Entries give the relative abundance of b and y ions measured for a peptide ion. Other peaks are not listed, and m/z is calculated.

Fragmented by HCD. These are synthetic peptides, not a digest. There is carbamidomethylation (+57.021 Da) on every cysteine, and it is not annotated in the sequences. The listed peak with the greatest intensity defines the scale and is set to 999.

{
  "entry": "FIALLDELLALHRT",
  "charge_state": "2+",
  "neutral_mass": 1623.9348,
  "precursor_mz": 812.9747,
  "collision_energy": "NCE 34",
  "peakList": [[261.160,999,"b2"],[276.167,144,"y2"],[332.197,986,"b3"],[413.226,200,"y3"],[445.281,124,"b4"],[526.310,219,"y4"],[597.347,361,"y5"],[710.431,372,"y6"],[823.515,284,"y7"],[952.557,395,"y8"],[1067.584,800,"y9"],[1180.668,609,"y10"],[1293.753,296,"y11"],[1364.790,445,"y12"]]
}

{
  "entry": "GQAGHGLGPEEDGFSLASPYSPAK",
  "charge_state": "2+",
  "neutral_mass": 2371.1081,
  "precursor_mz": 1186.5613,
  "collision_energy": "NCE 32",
  "peakList": [[147.113,140,"y1"],[186.087,60,"b2"],[218.150,122,"y2"],[257.124,62,"b3"],[315.203,999,"y3"],[402.235,485,"y4"],[451.205,468,"b5"],[508.226,342,"b6"],[621.310,496,"b7"],[662.351,825,"y6"],[678.332,300,"b8"],[720.313,65,"b15 2+"],[749.383,470,"y7"],[820.420,226,"y8"],[904.416,127,"b19 2+"],[904.427,127,"b10"],[933.504,65,"y9"],[1020.536,139,"y10"],[1029.992,250,"y20 2+"],[1033.470,96,"b11"],[1058.503,93,"y21 2+"],[1094.021,92,"y22 2+"],[1148.497,228,"b12"],[1167.604,66,"y11"],[1224.626,279,"y12"],[1339.653,148,"y13"],[1352.587,103,"b14"],[1552.703,104,"b16"],[1623.740,220,"b17"],[1710.772,164,"b18"],[1751.812,300,"y17"],[1921.918,190,"y19"]]
}

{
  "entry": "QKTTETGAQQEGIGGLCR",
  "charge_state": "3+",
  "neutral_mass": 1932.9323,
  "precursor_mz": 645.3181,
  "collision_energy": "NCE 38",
  "peakList": [[175.119,157,"y1"],[257.161,37,"b2"],[335.150,65,"y2"],[358.208,12,"b3"],[373.688,7,"b7 2+"],[409.206,10,"b8 2+"],[448.234,40,"y3"],[473.235,21,"b9 2+"],[505.255,185,"y4"],[559.275,11,"y10 2+"],[562.277,999,"y5"],[588.299,13,"b5"],[675.361,140,"y6"],[689.346,26,"b6"],[715.350,45,"b14 2+"],[732.382,742,"y7"],[738.349,8,"y14 2+"],[746.368,42,"b7"],[800.402,89,"b16 2+"],[817.405,82,"b8"],[861.425,349,"y8"],[945.464,32,"b9"],[989.483,148,"y9"],[1117.542,19,"y10"]]
}

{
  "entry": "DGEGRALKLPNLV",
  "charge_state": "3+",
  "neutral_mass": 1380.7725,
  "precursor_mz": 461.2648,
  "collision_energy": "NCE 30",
  "peakList": [[118.086,664,"y1"],[173.056,204,"b2"],[231.170,227,"y2"],[258.114,13,"b5 2+"],[293.633,15,"b6 2+"],[302.098,69,"b3"],[350.175,9,"b7 2+"],[414.222,26,"b8 2+"],[442.266,93,"y4"],[470.764,173,"b9 2+"],[515.221,35,"b5"],[519.291,155,"b10 2+"],[540.848,225,"y10 2+"],[555.350,22,"y5"],[576.312,999,"b11 2+"],[586.258,43,"b6"],[605.369,321,"y11 2+"],[632.854,322,"b12 2+"],[633.880,591,"y12 2+"],[683.445,18,"y6"],[699.342,235,"b7"],[827.437,68,"b8"],[940.521,119,"b9"]]
}

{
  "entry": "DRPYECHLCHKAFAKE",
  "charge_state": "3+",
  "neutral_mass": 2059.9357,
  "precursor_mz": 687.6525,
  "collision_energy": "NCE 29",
  "peakList": [[148.060,364,"y1"],[272.135,238,"b2"],[276.155,598,"y2"],[347.193,263,"y3"],[415.730,43,"y7 2+"],[479.695,492,"b7 2+"],[494.261,117,"y4"],[495.745,59,"y8 2+"],[532.251,49,"b4"],[536.237,237,"b8 2+"],[552.287,185,"y9 2+"],[565.298,165,"y5"],[616.253,245,"b9 2+"],[620.816,53,"y10 2+"],[661.294,321,"b5"],[684.782,144,"b10 2+"],[693.393,125,"y6"],[700.832,121,"y11 2+"],[748.830,468,"b11 2+"],[784.348,264,"b12 2+"],[821.325,300,"b6"],[830.452,166,"y7"],[857.883,445,"b13 2+"],[893.401,999,"b14 2+"],[895.411,239,"y14 2+"],[957.449,101,"b15 2+"],[958.384,229,"b7"],[990.483,233,"y8"],[1071.468,109,"b8"],[1103.567,102,"y9"]]
}

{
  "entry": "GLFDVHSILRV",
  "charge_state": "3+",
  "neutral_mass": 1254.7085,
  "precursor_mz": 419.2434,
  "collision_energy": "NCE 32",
  "peakList": [[118.086,7,"y1"],[171.113,110,"b2"],[274.187,33,"y2"],[362.727,735,"y6 2+"],[387.271,85,"y3"],[412.261,172,"y7 2+"],[469.775,144,"y8 2+"],[500.355,158,"y4"],[543.309,308,"y9 2+"],[587.388,999,"y5"],[724.446,426,"y6"],[823.515,79,"y7"],[938.542,54,"y8"]]
}

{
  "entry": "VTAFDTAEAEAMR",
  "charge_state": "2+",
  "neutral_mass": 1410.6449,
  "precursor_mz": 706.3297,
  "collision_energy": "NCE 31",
  "peakList": [[175.119,105,"y1"],[201.123,339,"b2"],[272.160,112,"b3"],[306.159,47,"y2"],[377.197,164,"y3"],[389.182,18,"y7 2+"],[419.229,39,"b4"],[439.705,8,"y8 2+"],[506.239,139,"y4"],[534.256,61,"b5"],[570.753,33,"y10 2+"],[577.276,340,"y5"],[606.272,11,"y11 2+"],[656.796,10,"y12 2+"],[706.319,516,"y6"],[777.356,535,"y7"],[878.404,669,"y8"],[993.431,999,"y9"],[1140.499,624,"y10"],[1211.536,649,"y11"],[1312.584,84,"y12"]]
}

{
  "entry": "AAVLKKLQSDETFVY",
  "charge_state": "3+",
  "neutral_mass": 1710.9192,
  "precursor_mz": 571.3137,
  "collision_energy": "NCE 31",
  "peakList": [[143.081,81,"b2"],[182.081,999,"y1"],[242.150,331,"b3"],[281.150,133,"y2"],[355.234,84,"b4"],[426.787,3,"b8 2+"],[470.303,10,"b9 2+"],[483.329,15,"b5"],[527.816,57,"b10 2+"],[592.338,47,"b11 2+"],[611.424,29,"b6"],[642.862,159,"b12 2+"],[716.396,128,"b13 2+"],[724.508,35,"b7"],[765.930,23,"b14 2+"],[852.567,42,"b8"],[939.599,9,"b9"],[1054.625,10,"b10"],[1183.668,10,"b11"],[1284.716,11,"b12"],[1431.784,6,"b13"]]
}

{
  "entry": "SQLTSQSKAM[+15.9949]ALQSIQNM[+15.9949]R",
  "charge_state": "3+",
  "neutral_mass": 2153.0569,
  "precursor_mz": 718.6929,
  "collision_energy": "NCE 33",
  "peakList": [[175.119,60,"y1"],[216.098,999,"b2"],[322.154,21,"y2"],[329.182,162,"b3"],[339.174,15,"y5 2+"],[430.230,75,"b4"],[436.197,87,"y3"],[517.262,22,"b5"],[539.763,30,"b10 2+"],[564.256,183,"y4"],[575.282,20,"b11 2+"],[677.340,79,"y5"],[711.863,47,"y12 2+"],[732.352,20,"b7"],[755.379,39,"y13 2+"],[764.372,298,"y6"],[819.409,15,"y14 2+"],[862.925,81,"y15 2+"],[892.431,269,"y7"],[913.448,131,"y16 2+"],[969.990,127,"y17 2+"],[1005.515,87,"y8"],[1076.552,82,"y9"],[1149.557,31,"b11"],[1223.587,44,"y10"],[1262.641,24,"b12"],[1294.624,38,"y11"]]
}

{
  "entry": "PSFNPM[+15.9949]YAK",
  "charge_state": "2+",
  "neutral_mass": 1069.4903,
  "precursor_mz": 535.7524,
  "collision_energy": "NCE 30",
  "peakList": [[147.113,522,"y1"],[185.092,764,"b2"],[218.150,149,"y2"],[332.160,122,"b3"],[381.213,130,"y3"],[446.203,271,"b4"],[625.301,999,"y5"],[739.344,408,"y6"],[886.413,703,"y7"],[973.445,959,"y8"]]
}

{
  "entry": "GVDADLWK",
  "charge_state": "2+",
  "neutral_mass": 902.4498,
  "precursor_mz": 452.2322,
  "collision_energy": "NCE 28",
  "peakList": [[147.113,244,"y1"],[157.097,295,"b2"],[272.124,41,"b3"],[333.192,101,"y2"],[446.276,60,"y3"],[561.303,100,"y4"],[632.340,150,"y5"],[747.367,999,"y6"]]
}

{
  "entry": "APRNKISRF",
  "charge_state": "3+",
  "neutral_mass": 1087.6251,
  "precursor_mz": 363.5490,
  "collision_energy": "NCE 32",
  "peakList": [[166.086,284,"y1"],[169.097,88,"b2"],[340.714,179,"b6 2+"],[409.219,999,"y3"],[460.775,164,"y7 2+"],[509.301,917,"y8 2+"],[522.303,523,"y4"],[567.336,366,"b5"]]
}

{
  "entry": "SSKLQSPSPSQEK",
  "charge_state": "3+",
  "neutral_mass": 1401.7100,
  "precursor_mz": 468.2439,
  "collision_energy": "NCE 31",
  "peakList": [[175.071,69,"b2"],[272.658,34,"b5 2+"],[276.155,35,"y2"],[294.653,242,"y5 2+"],[303.166,29,"b3"],[316.174,52,"b6 2+"],[364.701,52,"b7 2+"],[386.695,188,"y7 2+"],[404.214,54,"y3"],[408.217,24,"b8 2+"],[416.250,69,"b4"],[430.211,24,"y8 2+"],[491.246,147,"y4"],[500.259,9,"b10 2+"],[544.309,121,"b5"],[588.299,999,"y5"],[614.830,43,"y11 2+"],[631.341,248,"b6"],[658.346,40,"y12 2+"],[675.331,260,"y6"],[728.394,6,"b7"],[772.384,276,"y7"],[815.426,23,"b8"],[859.416,42,"y8"],[987.474,5,"y9"],[1100.558,7,"y10"]]
}